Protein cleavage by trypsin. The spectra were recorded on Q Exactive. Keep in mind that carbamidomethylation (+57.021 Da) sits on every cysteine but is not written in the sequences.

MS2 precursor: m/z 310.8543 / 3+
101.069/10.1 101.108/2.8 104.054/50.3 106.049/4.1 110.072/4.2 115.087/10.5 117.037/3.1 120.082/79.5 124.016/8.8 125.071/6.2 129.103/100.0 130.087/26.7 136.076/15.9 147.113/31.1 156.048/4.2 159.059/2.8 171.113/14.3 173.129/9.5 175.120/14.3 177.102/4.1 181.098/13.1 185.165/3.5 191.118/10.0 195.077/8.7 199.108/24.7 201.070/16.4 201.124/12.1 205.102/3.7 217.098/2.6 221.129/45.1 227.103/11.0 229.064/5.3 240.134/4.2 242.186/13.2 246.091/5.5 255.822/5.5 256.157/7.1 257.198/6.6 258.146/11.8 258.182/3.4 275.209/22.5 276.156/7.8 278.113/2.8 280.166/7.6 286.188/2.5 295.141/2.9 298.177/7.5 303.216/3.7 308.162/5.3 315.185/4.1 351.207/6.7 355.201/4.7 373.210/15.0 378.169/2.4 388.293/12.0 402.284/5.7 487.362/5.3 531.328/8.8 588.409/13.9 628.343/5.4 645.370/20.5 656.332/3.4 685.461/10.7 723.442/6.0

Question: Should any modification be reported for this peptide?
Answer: No modifications to list.

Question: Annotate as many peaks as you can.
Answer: 101.11 = imm(K), 104.05 = imm(M), 129.10 = y(1)-18, 130.09 = y(1)-17, 147.11 = y(1), 229.06 = b(2)-17, 246.09 = b(2), 257.20 = y(2)-18, 258.18 = y(2)-17, 275.21 = y(2), 280.17 = int. PTV-18, 298.18 = int. PTV, 388.29 = y(3), 487.36 = y(4), 588.41 = y(5), 685.46 = y(6)

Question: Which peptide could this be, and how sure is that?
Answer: MNPTVIKK
How sure: confident

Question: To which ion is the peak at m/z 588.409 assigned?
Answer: m/z 588.409 corresponds to y(5), i.e. the last 5 residues (TVIKK), charge 1+.